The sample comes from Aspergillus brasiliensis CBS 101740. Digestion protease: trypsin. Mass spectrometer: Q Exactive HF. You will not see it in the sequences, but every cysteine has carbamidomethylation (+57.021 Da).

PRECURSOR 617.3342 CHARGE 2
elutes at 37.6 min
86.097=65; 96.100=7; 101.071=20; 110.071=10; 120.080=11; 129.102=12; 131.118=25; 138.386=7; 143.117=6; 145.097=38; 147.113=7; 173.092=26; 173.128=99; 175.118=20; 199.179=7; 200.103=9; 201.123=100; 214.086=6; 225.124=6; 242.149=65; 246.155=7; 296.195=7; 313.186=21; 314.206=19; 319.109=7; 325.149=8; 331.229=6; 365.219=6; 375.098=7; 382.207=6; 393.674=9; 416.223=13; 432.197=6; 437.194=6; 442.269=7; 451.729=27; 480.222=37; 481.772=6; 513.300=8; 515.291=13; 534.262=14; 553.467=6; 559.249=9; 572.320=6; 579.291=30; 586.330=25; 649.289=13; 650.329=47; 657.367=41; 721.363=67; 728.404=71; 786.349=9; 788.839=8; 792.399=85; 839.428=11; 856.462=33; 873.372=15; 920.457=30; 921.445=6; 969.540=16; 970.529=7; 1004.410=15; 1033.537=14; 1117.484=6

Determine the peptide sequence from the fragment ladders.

Precursor (2+) at m/z 617.3342: neutral mass 1232.654 Da.

y ladder as read from the C-terminus, with water plus a proton (19.018) as the base:
y1 175.118: +156.100 = R
y2 246.155: +71.037 = A
y4 480.222: +234.067 = a gap that could be M(+15.99) + S
y5 579.291: +99.069 = V
y6 650.329: +71.038 = A
y7 721.363: +71.034 = A
y8 792.399: +71.036 = A
y9 920.457: +128.058 = Q
y10 1033.537: +113.080 = L/I
Gap from the last y ion to MH+: 200.12 = a gap that could be L/I + S, or T + V

The b series goes from the N-terminus, and its starting value is a proton (1.007):
b2 201.123: +200.116 = a gap that could be L/I + S, or T + V
b3 314.206: +113.083 = L/I
b4 442.269: +128.063 = Q
b5 513.300: +71.031 = A

Putting the steps together: [gap 200.116]LQAAAV[gap 234.067]AR. This is not a full sequence. Mass does not tell L from I, so L stands for either.

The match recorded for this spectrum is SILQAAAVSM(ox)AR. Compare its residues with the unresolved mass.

200.116: SI, 200.116 by calculation
234.067: SM(ox), 234.067 by calculation
Its calculated mass is 1232.655 Da, and the precursor gives 1232.654.

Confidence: 99%
Peaks accounted for: 86.097 -> Imm-L/I, 101.071 -> Imm-Q, 173.128 -> a2+, 175.118 -> y1+, 200.103 -> internal-QA, 201.123 -> b2+, 242.149 -> internal-LQ, 246.155 -> y2+, 296.195 -> b3-H2O+, 313.186 -> internal-LQA, 314.206 -> b3+, 416.223 -> y4-CH4SO+, 442.269 -> b4+, 451.729 -> y9-H2O++, 480.222 -> y4+, 513.300 -> b5+, 515.291 -> y5-CH4SO+, 579.291 -> y5+, 586.330 -> y6-CH4SO+, 650.329 -> y6+, 657.367 -> y7-CH4SO+, 721.363 -> y7+, 728.404 -> y8-CH4SO+, 792.399 -> y8+, 856.462 -> y9-CH4SO+, 920.457 -> y9+, 969.540 -> y10-CH4SO+, 1033.537 -> y10+